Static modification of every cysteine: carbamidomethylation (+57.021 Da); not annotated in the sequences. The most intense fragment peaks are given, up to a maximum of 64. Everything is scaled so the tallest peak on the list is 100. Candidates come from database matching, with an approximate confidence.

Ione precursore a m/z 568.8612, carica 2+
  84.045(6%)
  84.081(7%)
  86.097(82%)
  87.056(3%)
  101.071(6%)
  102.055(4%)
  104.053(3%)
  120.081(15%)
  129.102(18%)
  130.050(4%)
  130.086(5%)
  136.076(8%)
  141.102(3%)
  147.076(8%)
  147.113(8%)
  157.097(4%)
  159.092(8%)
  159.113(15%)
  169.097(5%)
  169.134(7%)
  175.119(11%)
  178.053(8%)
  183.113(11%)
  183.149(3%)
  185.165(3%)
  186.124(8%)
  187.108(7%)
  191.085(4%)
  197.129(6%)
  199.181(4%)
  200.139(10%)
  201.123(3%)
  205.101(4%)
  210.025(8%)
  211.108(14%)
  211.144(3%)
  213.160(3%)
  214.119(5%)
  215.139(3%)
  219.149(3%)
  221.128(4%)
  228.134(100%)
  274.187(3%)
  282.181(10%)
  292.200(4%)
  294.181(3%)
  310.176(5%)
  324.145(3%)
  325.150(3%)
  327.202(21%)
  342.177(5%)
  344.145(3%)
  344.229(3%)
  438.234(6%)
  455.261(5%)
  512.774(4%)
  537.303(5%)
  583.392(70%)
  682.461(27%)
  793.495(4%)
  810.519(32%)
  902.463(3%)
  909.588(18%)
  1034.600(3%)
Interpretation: LNVQVPVIVR (99%)
Modified residues: none | Elemental formula: C52H93N15O13 | Theoretical neutral mass: 1135.7077 Da | Error: +0.1 ppm | Intensity explained: 69% | Bond coverage: 6 of 9 | Observed mass: 1135.708 Da
Peak labels:
  84.045(6%) immonium Q-NH3
  84.081(7%) unassigned
  86.097(82%) immonium L/I
  87.056(3%) immonium N
  101.071(6%) immonium Q
  102.055(4%) unassigned
  104.053(3%) unassigned
  120.081(15%) unassigned
  129.102(18%) unassigned
  130.050(4%) unassigned
  130.086(5%) unassigned
  136.076(8%) unassigned
  141.102(3%) unassigned
  147.076(8%) unassigned
  147.113(8%) unassigned
  157.097(4%) unassigned
  159.092(8%) unassigned
  159.113(15%) unassigned
  169.097(5%) unassigned
  169.134(7%) internal VP-CO
  175.119(11%) y1
  178.053(8%) unassigned
  183.113(11%) unassigned
  183.149(3%) unassigned
  185.165(3%) internal VI-CO
  186.124(8%) internal NV-CO
  187.108(7%) unassigned
  191.085(4%) unassigned
  197.129(6%) internal VP
  199.181(4%) unassigned
  200.139(10%) a2
  201.123(3%) unassigned
  205.101(4%) unassigned
  210.025(8%) unassigned
  211.108(14%) b2-NH3
  211.144(3%) unassigned
  213.160(3%) internal VI
  214.119(5%) internal NV
  215.139(3%) unassigned
  219.149(3%) unassigned
  221.128(4%) unassigned
  228.134(100%) b2
  274.187(3%) y2
  282.181(10%) unassigned
  292.200(4%) y5^2
  294.181(3%) unassigned
  310.176(5%) b3-NH3
  324.145(3%) unassigned
  325.150(3%) unassigned
  327.202(21%) b3
  342.177(5%) internal NVQ
  344.145(3%) unassigned
  344.229(3%) unassigned
  438.234(6%) b4-NH3
  455.261(5%) b4
  512.774(4%) unassigned
  537.303(5%) b5-NH3
  583.392(70%) y5
  682.461(27%) y6
  793.495(4%) y7-NH3
  810.519(32%) y7
  902.463(3%) unassigned
  909.588(18%) y8
  1034.600(3%) unassigned

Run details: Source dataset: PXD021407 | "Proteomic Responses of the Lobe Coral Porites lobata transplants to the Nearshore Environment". Sample source (organism): Porites lobata. Sample details: material: coral fragment; extract: host S9 post-mitochondrial protein fraction, tryptic digest. Proteins were subjected to digestion with trypsin. The instrument in this experiment was Q Exactive; ions were fragmented by HCD.